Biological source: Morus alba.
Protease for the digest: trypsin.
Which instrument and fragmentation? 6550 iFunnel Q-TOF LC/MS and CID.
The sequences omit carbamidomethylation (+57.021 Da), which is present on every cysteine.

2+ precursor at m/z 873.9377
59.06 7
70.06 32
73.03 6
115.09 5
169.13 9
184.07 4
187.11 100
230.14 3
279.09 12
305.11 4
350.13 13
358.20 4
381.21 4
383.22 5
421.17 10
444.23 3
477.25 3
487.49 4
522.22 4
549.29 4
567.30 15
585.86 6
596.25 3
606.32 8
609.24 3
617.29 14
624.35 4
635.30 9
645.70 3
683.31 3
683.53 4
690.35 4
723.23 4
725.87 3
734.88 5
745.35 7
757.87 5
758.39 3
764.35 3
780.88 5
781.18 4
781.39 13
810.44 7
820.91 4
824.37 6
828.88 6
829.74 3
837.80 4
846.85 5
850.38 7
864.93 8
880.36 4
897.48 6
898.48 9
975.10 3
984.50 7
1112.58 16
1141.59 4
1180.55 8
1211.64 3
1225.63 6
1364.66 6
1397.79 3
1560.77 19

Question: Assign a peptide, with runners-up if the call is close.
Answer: DYAATLQSSSRPSPVPA
Certainty: 0.99

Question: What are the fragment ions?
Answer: 187.11 [y2+], 810.44 [y8+], 897.48 [y9+], 984.50 [y10+], 1112.58 [y11+], 1225.63 [y12+], 734.88 [y15++], 279.09 [b2+], 350.13 [b3+], 421.17 [b4+], 522.22 [b5+], 635.30 [b6+], 850.38 [b8+], 1180.55 [b11+], 1364.66 [b13+], 1560.77 [b15+], 780.88 [b15++], 617.29 [b6-H2O+], 745.35 [b7-H2O+], 820.91 [b16-NH3++], 864.93 [precursor-H2O++], 381.21 [int PSPV], 70.06 [imm. P]